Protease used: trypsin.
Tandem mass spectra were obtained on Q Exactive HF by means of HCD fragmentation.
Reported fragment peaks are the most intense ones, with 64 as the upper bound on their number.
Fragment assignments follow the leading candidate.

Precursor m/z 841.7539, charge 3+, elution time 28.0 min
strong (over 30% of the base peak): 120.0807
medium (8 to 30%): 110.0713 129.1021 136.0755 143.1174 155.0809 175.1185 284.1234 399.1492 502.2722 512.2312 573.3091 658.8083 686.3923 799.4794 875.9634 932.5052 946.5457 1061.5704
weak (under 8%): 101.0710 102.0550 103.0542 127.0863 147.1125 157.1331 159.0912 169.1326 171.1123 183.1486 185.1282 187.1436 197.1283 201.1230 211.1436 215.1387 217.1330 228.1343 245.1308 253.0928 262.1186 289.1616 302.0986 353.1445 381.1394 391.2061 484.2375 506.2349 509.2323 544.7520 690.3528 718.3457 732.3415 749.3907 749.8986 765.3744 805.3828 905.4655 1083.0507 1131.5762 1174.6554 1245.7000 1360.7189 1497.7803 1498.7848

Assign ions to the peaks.
175.1185 y1, 289.1616 y2, 502.2722 y4, 573.3091 y5, 686.3923 y6, 799.4794 y7, 946.5457 y8, 1061.5704 y9, 1174.6554 y10, 1245.7000 y11, 1360.7189 y12, 1497.7803 y13, 749.3907 y13(2+), 875.9634 y16(2+), 932.5052 y17(2+), 1083.0507 y20(2+), 1131.5762 y21(2+), 262.1186 b3, 127.0863 internal PG-CO, 155.0809 internal PG, 157.1331 internal AL-CO, 183.1486 internal LP-CO, 185.1282 internal AL, 211.1436 internal LP, 253.0928 internal HD, 284.1234 internal PGE, 302.0986 internal GED, 391.2061 internal PGVH, 399.1492 internal PGED, 506.2349 internal PGVHD, 512.2312 internal PGEDL, 102.0550 imm(E), 110.0713 imm(H), 120.0807 imm(F), 749.8986 y13(2+)+i, 1498.7848 y13+i

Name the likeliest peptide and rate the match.
GGFPGEDLPGVHDALDFLIANVNR (prob. 0.99)